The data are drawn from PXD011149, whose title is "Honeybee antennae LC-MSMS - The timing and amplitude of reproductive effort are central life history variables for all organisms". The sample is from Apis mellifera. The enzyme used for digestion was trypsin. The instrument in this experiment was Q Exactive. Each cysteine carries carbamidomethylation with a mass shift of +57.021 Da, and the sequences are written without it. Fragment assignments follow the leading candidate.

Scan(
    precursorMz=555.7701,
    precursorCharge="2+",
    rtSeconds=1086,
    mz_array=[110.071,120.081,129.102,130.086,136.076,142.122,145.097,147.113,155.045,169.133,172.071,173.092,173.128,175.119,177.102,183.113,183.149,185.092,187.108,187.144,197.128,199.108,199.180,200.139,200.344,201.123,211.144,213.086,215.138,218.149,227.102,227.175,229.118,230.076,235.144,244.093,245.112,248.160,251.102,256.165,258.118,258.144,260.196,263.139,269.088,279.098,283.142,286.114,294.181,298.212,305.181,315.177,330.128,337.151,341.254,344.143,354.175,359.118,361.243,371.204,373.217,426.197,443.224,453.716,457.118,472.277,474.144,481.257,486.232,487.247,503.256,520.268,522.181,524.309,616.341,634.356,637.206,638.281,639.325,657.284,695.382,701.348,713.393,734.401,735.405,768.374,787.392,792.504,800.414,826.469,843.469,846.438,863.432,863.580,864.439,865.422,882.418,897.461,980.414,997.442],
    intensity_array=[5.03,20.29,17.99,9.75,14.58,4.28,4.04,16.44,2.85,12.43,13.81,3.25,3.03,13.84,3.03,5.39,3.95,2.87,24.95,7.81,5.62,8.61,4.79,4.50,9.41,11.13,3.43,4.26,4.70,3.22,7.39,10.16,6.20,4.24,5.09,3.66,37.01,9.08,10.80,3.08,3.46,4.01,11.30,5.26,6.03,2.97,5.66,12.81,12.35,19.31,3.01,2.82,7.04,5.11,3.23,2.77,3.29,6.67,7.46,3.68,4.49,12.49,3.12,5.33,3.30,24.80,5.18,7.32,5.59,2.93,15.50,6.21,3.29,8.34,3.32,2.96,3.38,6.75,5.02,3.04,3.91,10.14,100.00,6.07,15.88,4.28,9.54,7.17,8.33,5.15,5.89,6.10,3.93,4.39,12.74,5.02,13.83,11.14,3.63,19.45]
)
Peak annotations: [(147.113, "y1"), (248.160, "y2"), (361.243, "y3"), (524.309, "y4"), (639.325, "y5"), (768.374, "y6"), (882.418, "y7"), (997.442, "y8"), (229.118, "b2"), (129.102, "y1-H2O"), (130.086, "y1-NH3"), (980.414, "y8-NH3"), (201.123, "a2"), (136.076, "Y immonium")]
Putative peptide: IDNEDYLTK
Est. probability: 0.90
Elemental formula: C48H75N11O19
Precursor mass error: +1.4 ppm
Share of listed intensity explained: 17%
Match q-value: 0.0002
Source protein: non-specific serine/threonine protein kinase (LOC409821, A0A7M7KXL5)
Protein positions: 3880-3888
Observed mass: 1109.526 Da
Order taken from the database: none
Probably co-isolated: LTPVNDPDLK, charge 2, m/z 556.30; its peaks: b2 215.138, y2 260.196, y4 472.277, y6 701.348, y7 800.414, y8 897.461